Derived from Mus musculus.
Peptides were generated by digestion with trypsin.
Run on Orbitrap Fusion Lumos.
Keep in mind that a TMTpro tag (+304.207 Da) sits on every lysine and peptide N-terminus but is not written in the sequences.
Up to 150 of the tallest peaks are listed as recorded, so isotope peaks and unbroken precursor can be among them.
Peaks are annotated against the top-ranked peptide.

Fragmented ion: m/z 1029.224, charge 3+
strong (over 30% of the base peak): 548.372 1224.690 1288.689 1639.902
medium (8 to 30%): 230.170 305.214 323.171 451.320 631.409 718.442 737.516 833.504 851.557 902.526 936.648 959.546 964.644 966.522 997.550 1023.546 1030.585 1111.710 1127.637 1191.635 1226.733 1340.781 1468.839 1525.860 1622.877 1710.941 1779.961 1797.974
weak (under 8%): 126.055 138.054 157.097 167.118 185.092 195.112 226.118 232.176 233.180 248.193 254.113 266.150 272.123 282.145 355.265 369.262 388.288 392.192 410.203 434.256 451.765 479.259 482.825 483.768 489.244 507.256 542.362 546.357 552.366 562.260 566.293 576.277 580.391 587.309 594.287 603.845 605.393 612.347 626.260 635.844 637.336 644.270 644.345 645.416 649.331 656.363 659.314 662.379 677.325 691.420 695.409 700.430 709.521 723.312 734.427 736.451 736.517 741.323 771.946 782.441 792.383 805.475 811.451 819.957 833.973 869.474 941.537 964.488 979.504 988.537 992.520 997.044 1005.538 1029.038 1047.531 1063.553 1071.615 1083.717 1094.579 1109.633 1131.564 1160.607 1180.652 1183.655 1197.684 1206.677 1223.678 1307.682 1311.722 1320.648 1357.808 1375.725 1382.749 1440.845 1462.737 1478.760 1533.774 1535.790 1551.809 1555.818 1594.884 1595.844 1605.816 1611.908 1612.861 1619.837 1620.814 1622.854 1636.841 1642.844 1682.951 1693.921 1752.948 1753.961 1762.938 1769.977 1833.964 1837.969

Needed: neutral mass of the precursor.
Multiplying (m/z − 1.00728) by 3 gives a neutral mass of 3084.650 Da.

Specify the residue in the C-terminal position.
Lysine (K)

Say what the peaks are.
451.320 [y1+ +K]; 548.372 [y2+ +P]; 695.409 [y3+ +M(ox)]; 782.441 [y4+ +S]; 869.474 [y5+ +S]; 966.522 [y6+ +P]; 483.768 [y6++]; 1023.546 [y7+ +G]; 1094.579 [y8+ +A]; 1191.635 [y9+ +P]; 1288.689 [y10+ +P]; 1375.725 [y11+ +S]; 737.516 [b1+ +K]; 369.262 [b1++]; 851.557 [b2+ +N]; 964.644 [b3+ +L]; 482.825 [b3++]; 1111.710 [b4+ +F]; 1226.733 [b5+ +D]; 1340.781 [b6+ +N]; 1468.839 [b7+ +Q]; 1525.860 [b8+ +G]; 1639.902 [b9+ +N]; 1710.941 [b10+ +A]; 1797.974 [b11+ +S]; 631.409 [y3-CH4SO+]; 718.442 [y4-CH4SO+]; 805.475 [y5-CH4SO+]; 902.526 [y6-CH4SO+]; 451.765 [y6-CH4SO++]; 959.546 [y7-CH4SO+]; 1005.538 [y7-H2O+]; 1030.585 [y8-CH4SO+]; 1127.637 [y9-CH4SO+]; 1224.690 [y10-CH4SO+]; 635.844 [y10-H2O++]; 1311.722 [y11-CH4SO+]; 662.379 [b6-NH3++]; 1622.877 [b9-NH3+]; 811.451 [b9-H2O++]; 1693.921 [b10-NH3+]; 1779.961 [b11-H2O+]; 709.521 [a1+]; 936.648 [a3+]; 1083.717 [a4+]; 1440.845 [a7+]; 1611.908 [a9+]; 1682.951 [a10+]; 1769.977 [a11+]; 157.097 [int SP-CO]; 167.118 [int PP-CO]; 185.092 [int SP]; 195.112 [int PP]; 226.118 [int PAG]; 254.113 [int PSS-H2O]; 266.150 [int PPA]; 272.123 [int PSS]; 282.145 [int SPP]; 323.171 [int PPAG]; 410.203 [int PAGPS]; 507.256 [int PPAGPS]; 305.214 [tag ion]

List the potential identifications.
KNLFDNQGNASPPAGPSSM(ox)PK (confidence 0.99)